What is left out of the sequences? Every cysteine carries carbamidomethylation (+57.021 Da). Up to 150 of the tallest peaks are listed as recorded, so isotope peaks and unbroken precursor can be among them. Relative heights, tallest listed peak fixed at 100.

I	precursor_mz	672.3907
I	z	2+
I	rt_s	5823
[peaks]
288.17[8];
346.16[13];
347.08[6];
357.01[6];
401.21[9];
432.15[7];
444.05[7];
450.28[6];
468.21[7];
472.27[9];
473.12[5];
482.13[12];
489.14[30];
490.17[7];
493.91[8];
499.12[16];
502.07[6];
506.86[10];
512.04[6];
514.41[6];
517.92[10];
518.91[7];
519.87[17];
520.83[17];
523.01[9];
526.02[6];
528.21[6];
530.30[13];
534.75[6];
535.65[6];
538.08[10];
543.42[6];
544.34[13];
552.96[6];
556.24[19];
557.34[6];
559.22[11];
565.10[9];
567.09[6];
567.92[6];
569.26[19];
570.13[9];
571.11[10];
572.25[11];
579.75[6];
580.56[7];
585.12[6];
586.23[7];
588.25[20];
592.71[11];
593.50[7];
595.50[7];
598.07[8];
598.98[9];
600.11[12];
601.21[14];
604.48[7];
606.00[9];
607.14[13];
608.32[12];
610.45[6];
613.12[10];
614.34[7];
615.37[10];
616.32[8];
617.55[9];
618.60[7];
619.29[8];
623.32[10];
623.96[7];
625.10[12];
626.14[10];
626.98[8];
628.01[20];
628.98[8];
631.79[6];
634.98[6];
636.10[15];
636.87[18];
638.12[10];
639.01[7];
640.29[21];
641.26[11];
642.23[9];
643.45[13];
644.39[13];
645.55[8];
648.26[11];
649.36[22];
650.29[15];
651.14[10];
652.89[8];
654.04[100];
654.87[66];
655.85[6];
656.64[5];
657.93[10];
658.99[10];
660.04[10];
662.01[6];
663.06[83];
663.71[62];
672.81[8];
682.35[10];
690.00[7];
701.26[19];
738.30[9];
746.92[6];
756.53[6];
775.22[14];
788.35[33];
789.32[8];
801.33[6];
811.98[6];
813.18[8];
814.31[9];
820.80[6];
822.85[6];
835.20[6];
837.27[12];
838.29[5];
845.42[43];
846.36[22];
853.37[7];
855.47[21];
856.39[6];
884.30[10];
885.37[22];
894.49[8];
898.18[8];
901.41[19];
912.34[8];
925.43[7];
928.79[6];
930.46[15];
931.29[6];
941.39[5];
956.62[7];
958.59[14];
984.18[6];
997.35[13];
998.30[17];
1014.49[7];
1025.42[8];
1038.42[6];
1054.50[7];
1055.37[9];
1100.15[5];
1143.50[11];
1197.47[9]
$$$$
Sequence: VTELLSLVGLGDK - 0.99
PTMs: none
Chemical formula: C60H106N14O20
Theoretical neutral mass: 1342.7708 Da
Mass error: -2.9 ppm
Intensity explained: 18%
Backbone bonds with an ion: 8 of 12
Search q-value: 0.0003
Taxon: Escherichia coli
Precursor neutral mass: 1342.767 Da
Ion assignments: y4 at 432.15 | y5 +G at 489.14 | y6 +V at 588.25 | y7 +L at 701.26 | y8 +S at 788.35 | y9 +L at 901.41 | y10 +L at 1014.49 | y11 +E at 1143.50 | y11++ at 572.25 | b5 at 556.24 | b8 +SLV at 855.47 | b9-H2O at 894.49 | a5 at 528.21 | precursor-H2O++ at 663.06 | y5 isotope at 490.17 | b5 isotope at 557.34 | y8 isotope at 789.32 | b8 isotope at 856.39

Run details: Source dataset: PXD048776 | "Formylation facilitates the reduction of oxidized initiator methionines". The sample was sourced from Escherichia coli. Proteins were digested with trypsin. Fragmentation method: CID. Low-resolution MS/MS; allow 0.5 m/z on fragment masses.